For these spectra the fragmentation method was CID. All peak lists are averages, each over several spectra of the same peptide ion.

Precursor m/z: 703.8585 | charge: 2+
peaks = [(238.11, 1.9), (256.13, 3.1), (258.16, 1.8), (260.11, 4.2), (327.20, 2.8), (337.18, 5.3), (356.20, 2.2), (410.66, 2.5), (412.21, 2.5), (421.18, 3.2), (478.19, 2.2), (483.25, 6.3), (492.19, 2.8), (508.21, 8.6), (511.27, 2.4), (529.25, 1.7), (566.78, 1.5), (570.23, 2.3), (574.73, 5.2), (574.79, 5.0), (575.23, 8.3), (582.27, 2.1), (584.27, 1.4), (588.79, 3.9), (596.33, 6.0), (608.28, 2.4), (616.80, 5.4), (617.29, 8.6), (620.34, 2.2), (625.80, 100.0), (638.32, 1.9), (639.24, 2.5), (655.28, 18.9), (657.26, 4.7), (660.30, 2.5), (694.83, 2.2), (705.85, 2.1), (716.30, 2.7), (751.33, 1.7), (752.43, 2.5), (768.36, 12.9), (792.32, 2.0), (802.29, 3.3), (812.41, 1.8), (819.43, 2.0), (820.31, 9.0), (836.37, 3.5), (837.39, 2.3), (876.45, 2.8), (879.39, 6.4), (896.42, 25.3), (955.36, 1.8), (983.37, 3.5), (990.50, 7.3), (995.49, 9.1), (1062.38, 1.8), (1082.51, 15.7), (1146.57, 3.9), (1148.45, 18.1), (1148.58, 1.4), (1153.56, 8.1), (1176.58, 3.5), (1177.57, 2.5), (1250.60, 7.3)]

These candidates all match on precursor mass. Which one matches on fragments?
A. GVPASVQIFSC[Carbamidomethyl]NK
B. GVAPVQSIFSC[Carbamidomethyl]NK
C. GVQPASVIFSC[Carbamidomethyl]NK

Option: A; peptide: GVPASVQIFSC[Carbamidomethyl]NK.

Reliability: firm, 99%
Peak labels:
  625.80 y11^2+
  896.42 y7
  655.28 y5
  1082.51 y9
  768.36 y6
  995.49 y8
  617.29 y11-17^2+
  508.21 y4
  1153.56 y10
  1250.60 y11
  879.39 y7-17
  483.25 internal PASVQ
  596.33 internal PASVQI
  616.80 y11-18^2+
  421.18 y3
  256.13 internal PAS
  412.21 b5
  752.43 b8
  511.27 b6
  694.83 parent-18^2+
  238.11 internal PAS-18
  751.33 y6-17